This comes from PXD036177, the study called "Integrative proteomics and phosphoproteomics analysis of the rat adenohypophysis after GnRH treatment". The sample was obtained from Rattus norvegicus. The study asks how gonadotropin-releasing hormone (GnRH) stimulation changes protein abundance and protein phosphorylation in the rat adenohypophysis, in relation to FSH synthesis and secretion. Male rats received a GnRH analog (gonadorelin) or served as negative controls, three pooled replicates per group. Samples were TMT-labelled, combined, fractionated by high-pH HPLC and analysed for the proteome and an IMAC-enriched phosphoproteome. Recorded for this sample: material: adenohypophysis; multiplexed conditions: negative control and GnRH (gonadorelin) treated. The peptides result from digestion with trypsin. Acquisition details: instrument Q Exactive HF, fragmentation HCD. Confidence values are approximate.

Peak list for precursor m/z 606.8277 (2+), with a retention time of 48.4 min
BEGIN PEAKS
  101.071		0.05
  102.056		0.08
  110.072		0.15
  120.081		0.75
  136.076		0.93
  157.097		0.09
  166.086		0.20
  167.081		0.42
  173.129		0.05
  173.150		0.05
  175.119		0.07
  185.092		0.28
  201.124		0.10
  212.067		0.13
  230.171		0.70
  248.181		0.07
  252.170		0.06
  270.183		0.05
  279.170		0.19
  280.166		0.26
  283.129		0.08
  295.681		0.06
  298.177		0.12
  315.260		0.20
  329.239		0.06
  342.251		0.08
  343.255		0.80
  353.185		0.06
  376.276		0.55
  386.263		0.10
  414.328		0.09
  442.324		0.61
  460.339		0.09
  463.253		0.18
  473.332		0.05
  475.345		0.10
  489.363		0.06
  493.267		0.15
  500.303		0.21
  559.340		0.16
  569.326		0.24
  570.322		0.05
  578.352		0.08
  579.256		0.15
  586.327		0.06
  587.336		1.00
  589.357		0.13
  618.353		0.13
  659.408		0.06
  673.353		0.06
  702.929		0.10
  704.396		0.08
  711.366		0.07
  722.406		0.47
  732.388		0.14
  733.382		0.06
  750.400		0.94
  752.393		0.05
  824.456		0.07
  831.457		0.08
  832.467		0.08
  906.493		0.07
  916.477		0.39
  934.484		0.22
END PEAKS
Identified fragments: 166.09: y1+ | 279.17: y2+ | 463.25: y4+ | 386.26: b2+ | 500.30: b3+ | 587.34: b4+ | 750.40: b5+ | 934.48: b7+ | 569.33: b4-H2O+ | 732.39: b5-H2O+ | 916.48: b7-H2O+ | 559.34: a4+ | 722.41: a5+ | 906.49: a7+ | 157.10: int(PS-CO) | 167.08: int(PS-H2O) | 173.13: int(SL-CO) | 185.09: int(PS) | 201.12: int(SL) | 280.17: int(PSL-H2O) | 298.18: int(PSL) | 120.08: Imm-F | 136.08: Imm-Y | 230.17: whole tag
Candidates:
- [TMT6plex]-GVNSYPSLF (confidence 99%)
Molecular formula: C54[13C]4H86N11[15N]O16; Mass error: +1.6 ppm; Matched intensity: 62%; Cleavages seen: 6 of 8; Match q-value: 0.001; Source protein: DnaJ homolog subfamily C member 10 (Dnajc10, Q498R3); Location: 197-205; Taxon: Rattus norvegicus; Precursor neutral mass: 1211.641 Da; Peptide ends: one end was not made by the enzyme; Order taken from the database: G1-V2, P6-S7